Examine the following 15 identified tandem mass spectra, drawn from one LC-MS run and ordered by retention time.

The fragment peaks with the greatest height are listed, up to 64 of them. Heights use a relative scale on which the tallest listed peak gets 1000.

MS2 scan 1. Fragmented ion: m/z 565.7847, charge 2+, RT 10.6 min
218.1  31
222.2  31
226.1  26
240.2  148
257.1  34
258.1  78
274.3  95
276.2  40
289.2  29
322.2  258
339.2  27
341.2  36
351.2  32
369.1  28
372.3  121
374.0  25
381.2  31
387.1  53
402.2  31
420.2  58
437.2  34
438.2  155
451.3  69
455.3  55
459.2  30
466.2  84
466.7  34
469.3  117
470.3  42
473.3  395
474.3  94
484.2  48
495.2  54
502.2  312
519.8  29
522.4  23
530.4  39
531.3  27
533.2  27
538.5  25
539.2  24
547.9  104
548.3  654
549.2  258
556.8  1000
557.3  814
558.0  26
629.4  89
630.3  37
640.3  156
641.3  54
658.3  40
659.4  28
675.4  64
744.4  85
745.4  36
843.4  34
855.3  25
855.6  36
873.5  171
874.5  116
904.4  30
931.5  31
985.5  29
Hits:
* EKEDGVPGTAK (prob. 0.99)
Residues the ladder does not order: E1-K2, G5-V6, P7-T9, A10-K11
What each peak is:
556.8: prec-H2O++
473.3: y5
502.2: b4
873.5: y9
640.3: b6-H2O
240.2: b2-H2O
874.5: y9 iso1
629.4: y7
744.4: y8
258.1: b2
455.3: y5-H2O
484.2: b4-H2O
658.3: b6
745.4: y8 iso1
437.2: y9++
218.1: y2
369.1: b3-H2O

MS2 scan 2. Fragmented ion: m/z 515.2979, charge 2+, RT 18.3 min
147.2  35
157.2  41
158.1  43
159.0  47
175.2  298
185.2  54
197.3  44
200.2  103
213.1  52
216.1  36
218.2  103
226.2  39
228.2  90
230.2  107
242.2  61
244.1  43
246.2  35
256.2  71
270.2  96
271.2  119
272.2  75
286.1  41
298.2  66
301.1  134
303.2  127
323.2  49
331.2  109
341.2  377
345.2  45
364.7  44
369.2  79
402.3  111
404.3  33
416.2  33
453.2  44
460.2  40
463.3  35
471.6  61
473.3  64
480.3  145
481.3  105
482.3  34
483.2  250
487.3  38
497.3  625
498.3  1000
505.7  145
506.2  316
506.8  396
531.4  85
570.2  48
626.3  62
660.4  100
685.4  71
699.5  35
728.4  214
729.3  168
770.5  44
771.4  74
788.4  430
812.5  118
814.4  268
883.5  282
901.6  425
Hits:
* KIQEEALAK (prob. 0.99)
Residues the ladder does not order: none
What each peak is:
788.4: y7
901.6: y8
506.8: prec-H2O++
883.5: b8
812.5: b7
402.3: y4
331.2: y3
200.2: y2-H2O
218.2: y2
660.4: y6
531.4: y5
771.4: y7-NH3
242.2: b2
770.5: y7-H2O
699.5: b6
147.2: y1

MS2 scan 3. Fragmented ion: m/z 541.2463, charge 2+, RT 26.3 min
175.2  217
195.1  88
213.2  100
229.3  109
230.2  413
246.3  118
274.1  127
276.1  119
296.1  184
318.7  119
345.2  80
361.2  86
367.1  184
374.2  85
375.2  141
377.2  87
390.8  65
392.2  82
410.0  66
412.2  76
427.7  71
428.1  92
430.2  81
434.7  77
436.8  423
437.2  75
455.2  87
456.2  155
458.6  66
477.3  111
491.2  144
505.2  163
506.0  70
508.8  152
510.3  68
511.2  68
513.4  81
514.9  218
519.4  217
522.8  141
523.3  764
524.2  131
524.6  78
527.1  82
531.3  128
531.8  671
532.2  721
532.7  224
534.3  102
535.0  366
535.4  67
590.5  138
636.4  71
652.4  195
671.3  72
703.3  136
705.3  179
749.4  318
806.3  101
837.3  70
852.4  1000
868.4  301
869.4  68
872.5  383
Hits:
* TQFDGDAATR (prob. 0.99)
Residues the ladder does not order: T1-Q2, G5-A8
What each peak is:
852.4: y8
532.2: prec-H2O++
230.2: b2
175.2: y1
705.3: y7
590.5: y6
531.3: b5-H2O
276.1: y2
806.3: b8
213.2: b2-NH3
377.2: b3
636.4: a6

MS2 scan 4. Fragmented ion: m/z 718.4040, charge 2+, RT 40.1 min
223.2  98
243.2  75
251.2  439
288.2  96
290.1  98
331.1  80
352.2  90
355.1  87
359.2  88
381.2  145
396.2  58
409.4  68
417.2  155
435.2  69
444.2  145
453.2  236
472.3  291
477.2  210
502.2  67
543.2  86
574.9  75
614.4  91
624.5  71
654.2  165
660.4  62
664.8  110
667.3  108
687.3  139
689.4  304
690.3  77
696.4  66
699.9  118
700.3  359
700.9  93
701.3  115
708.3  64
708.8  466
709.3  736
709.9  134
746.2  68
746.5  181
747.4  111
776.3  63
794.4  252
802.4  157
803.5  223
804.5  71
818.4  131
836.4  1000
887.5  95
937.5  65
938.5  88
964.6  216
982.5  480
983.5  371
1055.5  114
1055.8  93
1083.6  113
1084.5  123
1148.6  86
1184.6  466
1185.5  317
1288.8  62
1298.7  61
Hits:
* GMVLAKPGSITPHK (prob. 0.90)
Residues the ladder does not order: G1-M2, L4-A5, P7-T11, P12-K14
What each peak is:
836.4: y8
709.3: prec-H2O++
472.3: b5
964.6: y9
381.2: y3
444.2: a5
818.4: y8-H2O
1055.5: b11
288.2: b3
1148.6: y11
574.9: y11++
624.5: y12++
937.5: b10-NH3

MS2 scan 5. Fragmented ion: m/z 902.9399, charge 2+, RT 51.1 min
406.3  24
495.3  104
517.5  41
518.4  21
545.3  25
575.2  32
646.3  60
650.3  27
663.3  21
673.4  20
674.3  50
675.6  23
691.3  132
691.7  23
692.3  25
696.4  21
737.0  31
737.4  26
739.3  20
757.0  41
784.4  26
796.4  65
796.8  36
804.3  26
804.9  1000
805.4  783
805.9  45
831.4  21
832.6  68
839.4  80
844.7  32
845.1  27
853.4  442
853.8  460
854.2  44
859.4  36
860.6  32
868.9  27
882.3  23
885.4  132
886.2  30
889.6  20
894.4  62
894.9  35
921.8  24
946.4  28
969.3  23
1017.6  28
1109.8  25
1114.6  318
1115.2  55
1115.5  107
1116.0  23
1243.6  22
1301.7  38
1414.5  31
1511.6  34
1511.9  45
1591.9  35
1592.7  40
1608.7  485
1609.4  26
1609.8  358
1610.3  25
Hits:
* VPPPNGEPANGEEAALSR (prob. 0.99)
Residues the ladder does not order: P4-G6, G11-E12, A14-R18
What each peak is:
804.9: y16++
1608.7: y16
853.8: y17++
1114.6: y11
691.3: b7
832.6: y8
646.3: y6
674.3: b7-NH3
1511.9: y15
517.5: y5
859.4: b9
1017.6: y10
946.4: y9
545.3: b6-NH3
1243.6: y12
663.3: a7
673.4: b7-H2O

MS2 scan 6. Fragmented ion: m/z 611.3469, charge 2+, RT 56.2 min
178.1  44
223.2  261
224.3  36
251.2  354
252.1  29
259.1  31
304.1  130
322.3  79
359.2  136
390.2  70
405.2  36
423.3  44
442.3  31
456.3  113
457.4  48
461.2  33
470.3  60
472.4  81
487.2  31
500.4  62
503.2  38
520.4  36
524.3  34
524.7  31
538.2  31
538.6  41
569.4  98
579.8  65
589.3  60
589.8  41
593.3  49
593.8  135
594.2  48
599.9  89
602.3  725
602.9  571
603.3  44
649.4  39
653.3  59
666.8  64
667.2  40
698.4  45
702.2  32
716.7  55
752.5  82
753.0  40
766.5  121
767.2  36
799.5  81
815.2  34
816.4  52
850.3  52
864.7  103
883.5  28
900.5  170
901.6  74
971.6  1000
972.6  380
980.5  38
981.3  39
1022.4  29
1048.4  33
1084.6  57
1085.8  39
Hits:
* HIATTELPALR (prob. 0.99)
Residues the ladder does not order: A9-R11
What each peak is:
971.6: y9
602.3: prec-H2O++
972.6: y9 iso1
251.2: b2
223.2: a2
900.5: y8
359.2: y3
304.1: b3-H2O
766.5: b7
456.3: y4
569.4: y5
799.5: y7
322.3: b3
901.6: y8 iso1
653.3: b6
1084.6: y10
698.4: y6
423.3: b4
405.2: b4-H2O
524.3: b5
883.5: y8-NH3

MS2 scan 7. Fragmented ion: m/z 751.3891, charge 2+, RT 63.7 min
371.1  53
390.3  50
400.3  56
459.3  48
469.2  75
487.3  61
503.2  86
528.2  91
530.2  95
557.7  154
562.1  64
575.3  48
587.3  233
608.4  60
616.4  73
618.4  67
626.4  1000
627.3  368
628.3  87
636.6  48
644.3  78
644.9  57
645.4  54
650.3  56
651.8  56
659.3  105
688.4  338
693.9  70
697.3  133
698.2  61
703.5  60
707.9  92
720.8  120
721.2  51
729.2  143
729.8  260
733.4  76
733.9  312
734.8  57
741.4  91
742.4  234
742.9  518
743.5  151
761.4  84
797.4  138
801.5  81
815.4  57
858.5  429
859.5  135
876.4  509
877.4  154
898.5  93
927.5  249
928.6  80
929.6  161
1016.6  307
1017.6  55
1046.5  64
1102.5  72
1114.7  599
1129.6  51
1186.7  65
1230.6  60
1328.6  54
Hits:
* AIFDKWDPEKPR (prob. 0.99)
Residues the ladder does not order: A1-I2, F3-D4, P8-E9, P11-R12
What each peak is:
626.4: y5
742.9: prec-H2O++
876.4: b7
858.5: b7-H2O
627.3: y5 iso1
927.5: y7
877.4: b7 iso1
859.5: b7-H2O iso1
659.3: y10++
528.2: y8++
741.4: y6
761.4: b6
928.6: y7 iso1
733.4: a6
1102.5: b9
1230.6: b10
608.4: y5-H2O
400.3: y3
575.3: b5

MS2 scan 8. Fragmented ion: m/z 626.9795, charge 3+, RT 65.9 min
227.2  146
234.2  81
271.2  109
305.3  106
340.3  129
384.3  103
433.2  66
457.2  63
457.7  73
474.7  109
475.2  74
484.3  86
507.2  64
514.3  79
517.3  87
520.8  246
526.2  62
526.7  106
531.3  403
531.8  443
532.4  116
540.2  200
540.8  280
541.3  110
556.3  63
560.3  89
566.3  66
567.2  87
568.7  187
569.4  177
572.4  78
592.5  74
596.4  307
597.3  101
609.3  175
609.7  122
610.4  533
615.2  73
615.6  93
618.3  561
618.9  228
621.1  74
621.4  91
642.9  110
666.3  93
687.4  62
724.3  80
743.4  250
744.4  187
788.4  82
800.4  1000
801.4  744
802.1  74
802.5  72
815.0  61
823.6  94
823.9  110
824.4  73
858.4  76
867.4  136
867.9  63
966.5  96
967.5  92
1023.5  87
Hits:
* IHQQLSDGSLGFYQASK (prob. 0.99)
Residues the ladder does not order: I1-Q4, L5-S9
What each peak is:
800.4: y7
531.3: b10-H2O++
596.4: y5
540.8: b10++
743.4: y6
568.7: b11++
867.4: b16++
474.7: b9-H2O++
305.3: y3
597.3: y5 iso1
966.5: b9
823.6: b15++
234.2: y2
592.5: a5
433.2: y4
507.2: b4
457.2: y8++

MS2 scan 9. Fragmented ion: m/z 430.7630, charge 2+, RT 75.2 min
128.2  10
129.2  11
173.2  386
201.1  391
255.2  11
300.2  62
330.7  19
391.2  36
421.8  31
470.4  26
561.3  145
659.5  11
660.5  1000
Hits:
* TVVGLPFK (prob. 0.90)
Residues the ladder does not order: T1-V2, G4-L5, P6-K8
What each peak is:
660.5: y6
201.1: b2
173.2: a2
561.3: y5
300.2: b3
391.2: y3
421.8: prec-H2O++
470.4: b5
129.2: y1-H2O

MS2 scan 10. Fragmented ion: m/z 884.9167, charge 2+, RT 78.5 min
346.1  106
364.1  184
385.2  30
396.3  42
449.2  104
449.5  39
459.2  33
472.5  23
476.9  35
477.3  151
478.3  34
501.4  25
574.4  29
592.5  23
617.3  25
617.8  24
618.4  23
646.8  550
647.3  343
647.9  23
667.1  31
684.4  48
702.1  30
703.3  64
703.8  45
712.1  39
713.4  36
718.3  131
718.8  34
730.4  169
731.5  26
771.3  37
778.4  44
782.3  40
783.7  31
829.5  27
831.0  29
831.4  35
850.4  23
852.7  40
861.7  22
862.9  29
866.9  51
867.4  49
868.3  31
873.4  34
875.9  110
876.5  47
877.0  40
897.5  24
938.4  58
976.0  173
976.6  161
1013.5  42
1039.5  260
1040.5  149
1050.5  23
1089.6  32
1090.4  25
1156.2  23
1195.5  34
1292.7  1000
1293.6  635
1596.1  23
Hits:
* FSEIPGVTC(cam)TTC(cam)QIR (prob. 0.90)
Residues the ladder does not order: F1-E3, G6-V7, T10-R15
What each peak is:
1292.7: y11
1293.6: y11 iso1
646.8: y11++
1039.5: y8
364.1: b3
730.4: b7
477.3: b4
1040.5: y8 iso1
875.9: prec-H2O++
346.1: b3-H2O
449.2: a4
938.4: y7
778.4: y6
831.4: b8
1195.5: y10
478.3: b4 iso1
459.2: b4-H2O
574.4: b5
731.5: b7 iso1

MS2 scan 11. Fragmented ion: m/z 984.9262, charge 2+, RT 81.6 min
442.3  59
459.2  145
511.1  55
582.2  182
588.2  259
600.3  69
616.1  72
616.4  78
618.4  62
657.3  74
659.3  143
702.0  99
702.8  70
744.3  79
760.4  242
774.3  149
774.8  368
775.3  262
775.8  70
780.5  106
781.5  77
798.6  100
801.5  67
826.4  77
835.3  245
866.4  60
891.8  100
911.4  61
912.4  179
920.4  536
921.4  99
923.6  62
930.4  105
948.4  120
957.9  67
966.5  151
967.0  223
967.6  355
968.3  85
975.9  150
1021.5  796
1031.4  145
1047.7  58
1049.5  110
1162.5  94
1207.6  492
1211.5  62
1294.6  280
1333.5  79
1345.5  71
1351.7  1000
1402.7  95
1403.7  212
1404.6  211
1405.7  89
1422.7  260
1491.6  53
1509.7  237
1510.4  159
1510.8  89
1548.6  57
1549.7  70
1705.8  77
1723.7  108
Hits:
* EGIC(cam)SAGSWTC(cam)TAENVAR (prob. 0.99)
Residues the ladder does not order: E1-G2, N15-V16, A17-R18
What each peak is:
1351.7: y12
1021.5: y9
920.4: y8
1207.6: y10
1294.6: y11
1422.7: y13
588.2: y5
835.3: y15++
760.4: y7
1509.7: y14
975.9: prec-H2O++
1031.4: b10-H2O
459.2: y4
659.3: y6
948.4: b9
1049.5: b10
1723.7: b16
930.4: b9-H2O
891.8: y16++
921.4: y8 iso1
744.3: b8-H2O
1333.5: y12-H2O
1705.8: b16-H2O
826.4: y15-H2O++
657.3: b7-H2O
600.3: b6-H2O
618.4: b6
911.4: y17-H2O++
1491.6: y14-H2O

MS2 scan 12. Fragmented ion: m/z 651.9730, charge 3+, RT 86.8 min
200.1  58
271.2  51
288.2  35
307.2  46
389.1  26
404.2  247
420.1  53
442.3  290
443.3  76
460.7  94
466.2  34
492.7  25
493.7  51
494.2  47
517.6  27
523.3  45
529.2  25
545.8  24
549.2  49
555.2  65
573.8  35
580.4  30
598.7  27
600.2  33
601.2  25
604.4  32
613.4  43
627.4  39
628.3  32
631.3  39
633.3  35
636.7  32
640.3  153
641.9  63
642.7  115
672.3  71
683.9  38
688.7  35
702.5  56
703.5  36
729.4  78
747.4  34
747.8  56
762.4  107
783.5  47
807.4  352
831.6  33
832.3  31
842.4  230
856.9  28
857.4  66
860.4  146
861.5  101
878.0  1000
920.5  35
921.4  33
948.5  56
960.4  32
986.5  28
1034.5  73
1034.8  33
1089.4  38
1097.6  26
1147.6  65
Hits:
* AQAC(cam)FDDLLIPEDHPGR (prob. 0.99)
Residues the ladder does not order: A1-Q2, F5-D7, P11-D13, H14-R17
What each peak is:
878.0: y15++
807.4: y7
404.2: y7++
842.4: y14++
762.4: y13++
460.7: y8++
1034.5: b9
1147.6: b10
200.1: b2
271.2: b3
920.5: y8
573.8: y10++
466.2: y4

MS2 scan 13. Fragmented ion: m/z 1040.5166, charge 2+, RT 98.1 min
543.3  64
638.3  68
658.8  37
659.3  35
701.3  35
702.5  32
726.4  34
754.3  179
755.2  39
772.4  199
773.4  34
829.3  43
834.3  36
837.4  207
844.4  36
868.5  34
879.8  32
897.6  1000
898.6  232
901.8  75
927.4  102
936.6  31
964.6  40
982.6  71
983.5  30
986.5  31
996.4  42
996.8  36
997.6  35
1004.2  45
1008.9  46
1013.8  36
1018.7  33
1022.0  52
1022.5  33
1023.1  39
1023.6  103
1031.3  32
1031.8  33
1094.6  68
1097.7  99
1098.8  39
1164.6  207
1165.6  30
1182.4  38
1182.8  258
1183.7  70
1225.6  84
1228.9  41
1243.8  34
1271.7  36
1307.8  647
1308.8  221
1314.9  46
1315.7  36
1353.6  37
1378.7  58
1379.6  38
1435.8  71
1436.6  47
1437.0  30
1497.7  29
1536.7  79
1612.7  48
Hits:
* LIAGLDGSQMASVAQAYEQK (prob. 0.90)
Residues the ladder does not order: A3-L5, G7-S8, A14-Q15, A16-K20
What each peak is:
837.4: y7 or b9-H2O
1023.6: y9
927.4: y18++
1225.6: y11
638.3: y5
1094.6: y10
1612.7: y15
1353.6: y12
1243.8: b13
936.6: y8
986.5: b10
1497.7: y14

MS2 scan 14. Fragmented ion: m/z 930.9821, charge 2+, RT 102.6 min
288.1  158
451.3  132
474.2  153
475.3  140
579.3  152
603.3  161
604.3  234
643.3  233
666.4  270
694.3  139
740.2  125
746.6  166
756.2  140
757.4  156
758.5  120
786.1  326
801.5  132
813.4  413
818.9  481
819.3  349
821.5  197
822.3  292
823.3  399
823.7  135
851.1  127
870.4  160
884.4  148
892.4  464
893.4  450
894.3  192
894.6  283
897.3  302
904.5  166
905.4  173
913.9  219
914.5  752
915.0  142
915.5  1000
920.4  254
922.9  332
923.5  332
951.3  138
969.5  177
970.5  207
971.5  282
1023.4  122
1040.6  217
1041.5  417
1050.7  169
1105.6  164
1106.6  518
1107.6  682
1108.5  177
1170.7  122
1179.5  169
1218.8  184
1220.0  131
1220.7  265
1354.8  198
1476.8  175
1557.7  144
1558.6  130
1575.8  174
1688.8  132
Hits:
* IIC(cam)QQINVASMESVLR (prob. 0.90)
Residues the ladder does not order: I1-Q5, S10-M11, S13-V14, L15-R16
What each peak is:
892.4: y8
922.9: prec-NH3++
643.3: b5
1040.6: b9
821.5: y7
1218.8: y11
969.5: b8
1105.6: y10
603.3: y5
870.4: b7
288.1: y2
474.2: y4
756.2: b6
951.3: b8-H2O
1220.0: y11 iso1
1023.4: b9-NH3

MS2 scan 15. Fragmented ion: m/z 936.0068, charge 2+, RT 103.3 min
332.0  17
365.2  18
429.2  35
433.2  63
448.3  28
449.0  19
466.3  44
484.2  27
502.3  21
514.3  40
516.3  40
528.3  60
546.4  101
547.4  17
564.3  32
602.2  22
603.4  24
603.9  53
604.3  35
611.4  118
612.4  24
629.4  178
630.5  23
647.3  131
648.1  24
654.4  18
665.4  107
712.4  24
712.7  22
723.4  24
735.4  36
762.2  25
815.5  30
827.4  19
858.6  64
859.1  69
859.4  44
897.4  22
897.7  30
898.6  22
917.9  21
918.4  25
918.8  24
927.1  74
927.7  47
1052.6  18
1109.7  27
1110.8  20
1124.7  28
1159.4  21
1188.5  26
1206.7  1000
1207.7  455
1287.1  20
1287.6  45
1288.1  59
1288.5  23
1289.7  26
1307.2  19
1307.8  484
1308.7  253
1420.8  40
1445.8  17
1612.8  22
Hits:
* YSVTITPPDGGAPIEILK (prob. 0.90)
Residues the ladder does not order: Y1-T4, P8-A12, P13-I14, E15-K18
What each peak is:
1206.7: y12
1307.8: y13
1207.7: y12 iso1
1308.7: y13 iso1
647.3: b6-H2O
665.4: b6
546.4: b5-H2O or y11-H2O++
927.1: prec-H2O++
433.2: b4-H2O
603.9: y12++
1420.8: y14
564.3: b5
1109.7: y11
1289.7: y13-H2O
712.4: y6
648.1: b6-H2O iso1
502.3: y4
1110.8: y11 iso1

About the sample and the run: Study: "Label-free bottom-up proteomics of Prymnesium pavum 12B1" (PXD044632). Species sampled: Prymnesium parvum. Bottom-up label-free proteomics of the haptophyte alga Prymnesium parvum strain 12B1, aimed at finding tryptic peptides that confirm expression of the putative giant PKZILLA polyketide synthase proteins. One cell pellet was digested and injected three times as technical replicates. Sample details: strain: 12B1; material: lyophilized cell pellet; extract: tryptic peptides (urea/SDS lysate). The digestion used trypsin. For these measurements the instrument was Orbitrap Fusion and fragmentation was done by CID. Fragment tolerance: 0.5 m/z.